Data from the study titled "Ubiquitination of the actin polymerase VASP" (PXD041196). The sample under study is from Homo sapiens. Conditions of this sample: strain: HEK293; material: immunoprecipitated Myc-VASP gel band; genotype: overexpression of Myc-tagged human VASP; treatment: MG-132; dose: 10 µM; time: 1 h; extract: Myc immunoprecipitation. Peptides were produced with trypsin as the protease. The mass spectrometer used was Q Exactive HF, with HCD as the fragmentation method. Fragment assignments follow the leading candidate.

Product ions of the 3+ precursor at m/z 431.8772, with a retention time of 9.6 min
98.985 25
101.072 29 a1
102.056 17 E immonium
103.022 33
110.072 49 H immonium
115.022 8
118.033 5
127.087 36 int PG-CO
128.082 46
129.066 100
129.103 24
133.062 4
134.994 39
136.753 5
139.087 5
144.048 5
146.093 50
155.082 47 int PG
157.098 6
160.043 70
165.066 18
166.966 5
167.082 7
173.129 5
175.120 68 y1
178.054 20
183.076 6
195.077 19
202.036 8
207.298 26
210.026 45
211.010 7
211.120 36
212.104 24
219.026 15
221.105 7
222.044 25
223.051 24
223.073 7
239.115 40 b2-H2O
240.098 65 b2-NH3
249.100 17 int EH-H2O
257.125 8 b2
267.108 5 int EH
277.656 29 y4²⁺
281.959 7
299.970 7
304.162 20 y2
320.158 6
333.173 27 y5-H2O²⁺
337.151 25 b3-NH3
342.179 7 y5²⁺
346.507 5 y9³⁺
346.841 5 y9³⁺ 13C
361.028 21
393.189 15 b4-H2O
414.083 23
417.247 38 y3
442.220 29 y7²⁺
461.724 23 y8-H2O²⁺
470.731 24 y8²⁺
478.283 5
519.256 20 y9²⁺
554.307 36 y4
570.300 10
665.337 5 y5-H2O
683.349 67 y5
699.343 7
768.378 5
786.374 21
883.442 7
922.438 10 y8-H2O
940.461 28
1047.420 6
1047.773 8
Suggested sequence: QQPGP(+15.99)SEHIER
Probability correct: 45%
Also possible: other (prob. 55%)
Observed mass: 1292.610 Da